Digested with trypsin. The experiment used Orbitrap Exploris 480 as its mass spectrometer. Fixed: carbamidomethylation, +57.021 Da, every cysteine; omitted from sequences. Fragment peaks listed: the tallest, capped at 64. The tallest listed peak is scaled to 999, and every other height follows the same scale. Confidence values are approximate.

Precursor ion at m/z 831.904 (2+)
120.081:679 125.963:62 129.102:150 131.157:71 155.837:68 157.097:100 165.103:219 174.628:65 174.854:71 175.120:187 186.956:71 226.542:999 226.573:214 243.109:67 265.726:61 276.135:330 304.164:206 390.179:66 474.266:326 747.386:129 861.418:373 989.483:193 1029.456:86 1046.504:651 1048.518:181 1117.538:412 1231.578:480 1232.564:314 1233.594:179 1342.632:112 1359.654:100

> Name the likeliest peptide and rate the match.
GVFQNAGQNCIGIER
Assignment confidence: 99%

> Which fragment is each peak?
120.08: imm F
1046.50: y9
1231.58: y11
1117.54: y10
861.42: y7
276.14: internal FQ
474.27: y4
304.16: b3
989.48: y8
175.12: y1
129.10: a2
747.39: y6
1342.63: b13-17
157.10: b2
1359.65: b13
243.11: internal QN
390.18: internal FQN

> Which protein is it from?
Aldedh-domain-containing protein (DAEQUDRAFT_749191, A0A165T3A2, Daedalea quercina), residues 342 to 356 (not unique: other genes encoding it, 1).

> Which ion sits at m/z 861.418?
m/z 861.418, ion y7, the last 7 residues (NCIGIER), charge 1+.

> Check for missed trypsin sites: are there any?
There are none.